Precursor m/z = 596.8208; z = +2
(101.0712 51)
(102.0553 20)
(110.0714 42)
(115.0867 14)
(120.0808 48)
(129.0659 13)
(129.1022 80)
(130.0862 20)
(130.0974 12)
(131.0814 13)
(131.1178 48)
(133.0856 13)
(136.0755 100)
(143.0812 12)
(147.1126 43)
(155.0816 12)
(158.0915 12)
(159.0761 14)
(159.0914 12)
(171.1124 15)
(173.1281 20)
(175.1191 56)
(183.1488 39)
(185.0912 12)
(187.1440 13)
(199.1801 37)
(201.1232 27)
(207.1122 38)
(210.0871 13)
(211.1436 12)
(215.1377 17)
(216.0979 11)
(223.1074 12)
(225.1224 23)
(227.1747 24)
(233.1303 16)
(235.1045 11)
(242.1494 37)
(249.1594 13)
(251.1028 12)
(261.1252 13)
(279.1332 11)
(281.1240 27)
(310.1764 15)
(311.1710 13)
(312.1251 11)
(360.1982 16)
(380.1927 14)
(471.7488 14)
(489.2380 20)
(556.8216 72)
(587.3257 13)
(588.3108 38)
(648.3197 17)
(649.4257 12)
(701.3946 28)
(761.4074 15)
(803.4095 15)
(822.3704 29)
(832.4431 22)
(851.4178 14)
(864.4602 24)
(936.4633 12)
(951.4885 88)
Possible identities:
  LQSYIVEQGR	0.99
Mods: none; Elemental formula: C52H85N15O17; Precursor mass error: +1.9 ppm; Matched intensity: 34%; Backbone bonds with an ion: 7 of 9; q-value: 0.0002; Protein's organism: Drosophila melanogaster; Neutral mass: 1191.627 Da; Order not fixed by the main ion series: L1-Q2, Q8-G9
Peaks accounted for: y1 175.1191 | y3 360.1982 | y4 489.2380 | y5 588.3108 | y6 701.3946 | y7 864.4602 | y8 951.4885 | b2 242.1494 | y1-17 158.0915 | b2-17 225.1224 | b3-18 311.1710 | b5-18 587.3257 | imm. Q 101.0712 | imm. E 102.0553 | imm. Y 136.0755

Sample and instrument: Sample from Drosophila melanogaster. Protease for the digest: trypsin. The measurements used Q Exactive as the mass spectrometer and HCD for fragmentation.